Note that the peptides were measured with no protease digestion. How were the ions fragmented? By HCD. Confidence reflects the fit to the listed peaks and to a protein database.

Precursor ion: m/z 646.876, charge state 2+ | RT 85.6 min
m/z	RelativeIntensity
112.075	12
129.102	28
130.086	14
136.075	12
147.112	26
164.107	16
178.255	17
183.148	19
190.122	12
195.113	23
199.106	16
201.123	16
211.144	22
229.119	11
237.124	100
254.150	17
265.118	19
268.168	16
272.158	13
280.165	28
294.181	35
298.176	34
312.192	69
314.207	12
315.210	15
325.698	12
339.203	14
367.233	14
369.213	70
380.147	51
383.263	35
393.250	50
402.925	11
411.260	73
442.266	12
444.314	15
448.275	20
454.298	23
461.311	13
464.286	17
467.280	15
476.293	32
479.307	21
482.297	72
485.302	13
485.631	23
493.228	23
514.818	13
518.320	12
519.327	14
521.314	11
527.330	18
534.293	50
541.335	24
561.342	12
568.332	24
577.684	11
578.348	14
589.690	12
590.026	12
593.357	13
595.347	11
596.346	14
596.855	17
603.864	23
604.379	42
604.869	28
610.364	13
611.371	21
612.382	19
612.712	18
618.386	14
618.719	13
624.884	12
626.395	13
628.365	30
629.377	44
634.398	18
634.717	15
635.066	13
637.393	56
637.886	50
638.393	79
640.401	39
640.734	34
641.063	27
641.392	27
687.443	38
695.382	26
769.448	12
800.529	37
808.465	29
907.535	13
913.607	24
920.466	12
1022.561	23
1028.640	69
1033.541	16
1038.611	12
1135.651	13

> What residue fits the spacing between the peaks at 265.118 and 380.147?
For a gap of 115.029, the match is aspartate (D), with residue mass 115.027.

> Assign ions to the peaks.
129.102 = y(1)-H2O, 130.086 = y(1)-NH3, 136.075 = Imm-Y, 147.112 = y(1), 237.124 = a(2), 265.118 = b(2), 380.147 = b(3), 444.314 = y(4), 493.228 = b(4), 514.818 = y(9)++, 541.335 = y(5)-H2O, 596.346 = y(10)++, 687.443 = y(6), 800.529 = y(7), 913.607 = y(8), 920.466 = b(8), 1028.640 = y(9), 1033.541 = b(9)

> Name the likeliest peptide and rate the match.
TYDLIKDALLK, probability 0.99

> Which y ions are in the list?
y1, y4, y6, y7, y8, y9 and y10.

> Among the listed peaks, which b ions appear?
b2, b3, b4, b8 and b9.

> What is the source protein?
Dicarboxylate carrier SLC25A8 (UCP2, P55851), residues 196 to 206.